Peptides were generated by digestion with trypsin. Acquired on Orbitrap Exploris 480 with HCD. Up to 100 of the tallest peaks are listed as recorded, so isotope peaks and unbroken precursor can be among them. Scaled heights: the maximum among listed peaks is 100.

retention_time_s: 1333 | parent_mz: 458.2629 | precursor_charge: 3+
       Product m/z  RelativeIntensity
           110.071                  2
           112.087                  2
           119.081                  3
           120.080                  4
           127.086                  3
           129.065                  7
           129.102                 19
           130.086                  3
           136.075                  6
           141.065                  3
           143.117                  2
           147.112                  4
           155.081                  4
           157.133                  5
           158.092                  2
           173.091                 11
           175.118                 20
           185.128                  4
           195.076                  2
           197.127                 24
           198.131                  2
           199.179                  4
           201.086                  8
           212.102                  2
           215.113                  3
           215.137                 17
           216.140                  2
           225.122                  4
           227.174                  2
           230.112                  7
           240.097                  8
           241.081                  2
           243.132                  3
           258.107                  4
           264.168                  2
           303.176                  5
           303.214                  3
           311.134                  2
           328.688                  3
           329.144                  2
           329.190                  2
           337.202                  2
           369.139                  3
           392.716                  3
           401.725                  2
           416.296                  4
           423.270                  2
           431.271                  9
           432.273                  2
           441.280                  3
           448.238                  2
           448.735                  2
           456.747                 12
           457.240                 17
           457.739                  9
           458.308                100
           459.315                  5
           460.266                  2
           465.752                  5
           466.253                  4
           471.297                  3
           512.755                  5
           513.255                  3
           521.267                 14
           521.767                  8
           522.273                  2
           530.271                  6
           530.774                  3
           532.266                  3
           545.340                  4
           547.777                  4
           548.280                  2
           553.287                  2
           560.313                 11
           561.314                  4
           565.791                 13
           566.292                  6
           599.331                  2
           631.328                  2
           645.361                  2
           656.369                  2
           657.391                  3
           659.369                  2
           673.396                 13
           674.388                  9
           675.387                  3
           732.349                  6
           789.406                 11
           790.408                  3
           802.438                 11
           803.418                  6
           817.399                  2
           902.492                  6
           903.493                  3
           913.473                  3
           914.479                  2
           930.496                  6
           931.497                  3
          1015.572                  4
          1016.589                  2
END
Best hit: KTQIIDEELKR
Estimated probability: 0.99
Formula: C59H105N17O20
Calculated monoisotopic mass: 1371.7722 Da
Error: -3.9 ppm
Matched intensity: 14%
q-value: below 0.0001
Observed mass: 1371.767 Da
Assigned peaks: imm. R-NH3 (112.09), y(1)-NH3 (158.09), y(1) (175.12), y(4)-H2O++ (264.17), y(2) (303.21), y(5)-H2O++ (328.69), y(5)-H2O++ isotope (329.19), y(3) (416.30), b(4) (471.30), y(4) (545.34), y(5)-H2O (656.37), y(5) (674.39), y(5) isotope (675.39), y(6) (789.41), y(6) isotope (790.41), y(7) (902.49), y(7) isotope (903.49), y(8) (1015.57)